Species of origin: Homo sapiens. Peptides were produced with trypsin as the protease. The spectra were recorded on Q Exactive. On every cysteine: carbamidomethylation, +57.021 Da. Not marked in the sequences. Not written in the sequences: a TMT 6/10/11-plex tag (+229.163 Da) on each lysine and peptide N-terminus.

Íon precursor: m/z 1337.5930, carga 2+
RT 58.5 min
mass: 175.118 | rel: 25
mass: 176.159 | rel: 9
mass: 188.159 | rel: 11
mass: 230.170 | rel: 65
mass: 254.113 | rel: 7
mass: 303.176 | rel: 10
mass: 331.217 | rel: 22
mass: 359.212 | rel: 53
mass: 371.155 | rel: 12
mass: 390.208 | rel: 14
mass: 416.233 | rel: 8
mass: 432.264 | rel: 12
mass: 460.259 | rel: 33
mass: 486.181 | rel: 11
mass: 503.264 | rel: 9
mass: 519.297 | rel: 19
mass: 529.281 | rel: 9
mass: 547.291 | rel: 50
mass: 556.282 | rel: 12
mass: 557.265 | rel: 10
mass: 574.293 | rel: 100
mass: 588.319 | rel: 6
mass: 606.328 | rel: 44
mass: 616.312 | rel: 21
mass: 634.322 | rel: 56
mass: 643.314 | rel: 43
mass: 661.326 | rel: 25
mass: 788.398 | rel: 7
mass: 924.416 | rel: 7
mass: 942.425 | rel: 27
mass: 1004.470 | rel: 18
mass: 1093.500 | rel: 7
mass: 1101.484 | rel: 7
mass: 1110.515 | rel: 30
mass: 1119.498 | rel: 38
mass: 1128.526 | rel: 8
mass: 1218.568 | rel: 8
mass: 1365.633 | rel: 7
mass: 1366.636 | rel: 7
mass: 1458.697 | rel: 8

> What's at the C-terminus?
The residue is arginine (R).

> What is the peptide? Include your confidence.
ETSSPGTDDVFTPAPSDS(ph)PSSQR
Confidence in the match: 85%
Lower-ranked matches: ETSSPGTDDVFTPAPS(ph)DSPSSQR (10%)
Too few site-determining ions to place the modification firmly.

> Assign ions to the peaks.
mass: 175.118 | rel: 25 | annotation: y1
mass: 176.159 | rel: 9 | annotation: unknown
mass: 188.159 | rel: 11 | annotation: unknown
mass: 230.170 | rel: 65 | annotation: intact tag
mass: 254.113 | rel: 7 | annotation: unknown
mass: 303.176 | rel: 10 | annotation: y2
mass: 331.217 | rel: 22 | annotation: a1
mass: 359.212 | rel: 53 | annotation: b1
mass: 371.155 | rel: 12 | annotation: int. PGTD
mass: 390.208 | rel: 14 | annotation: y3
mass: 416.233 | rel: 8 | annotation: unknown
mass: 432.264 | rel: 12 | annotation: a2
mass: 460.259 | rel: 33 | annotation: b2
mass: 486.181 | rel: 11 | annotation: int. PGTDD
mass: 503.264 | rel: 9 | annotation: unknown
mass: 519.297 | rel: 19 | annotation: a3
mass: 529.281 | rel: 9 | annotation: b3-H2O
mass: 547.291 | rel: 50 | annotation: b3
mass: 556.282 | rel: 12 | annotation: y5-H2O
mass: 557.265 | rel: 10 | annotation: y5-NH3
mass: 574.293 | rel: 100 | annotation: y5
mass: 588.319 | rel: 6 | annotation: unknown
mass: 606.328 | rel: 44 | annotation: a4
mass: 616.312 | rel: 21 | annotation: b4-H2O
mass: 634.322 | rel: 56 | annotation: b4
mass: 643.314 | rel: 43 | annotation: y6-H3PO4
mass: 661.326 | rel: 25 | annotation: unknown
mass: 788.398 | rel: 7 | annotation: b6
mass: 924.416 | rel: 7 | annotation: unknown
mass: 942.425 | rel: 27 | annotation: y9-H3PO4
mass: 1004.470 | rel: 18 | annotation: b8
mass: 1093.500 | rel: 7 | annotation: unknown
mass: 1101.484 | rel: 7 | annotation: b9-H2O
mass: 1110.515 | rel: 30 | annotation: y11-H3PO4
mass: 1119.498 | rel: 38 | annotation: b9
mass: 1128.526 | rel: 8 | annotation: unknown
mass: 1218.568 | rel: 8 | annotation: b10
mass: 1365.633 | rel: 7 | annotation: b11
mass: 1366.636 | rel: 7 | annotation: b11 13C
mass: 1458.697 | rel: 8 | annotation: unknown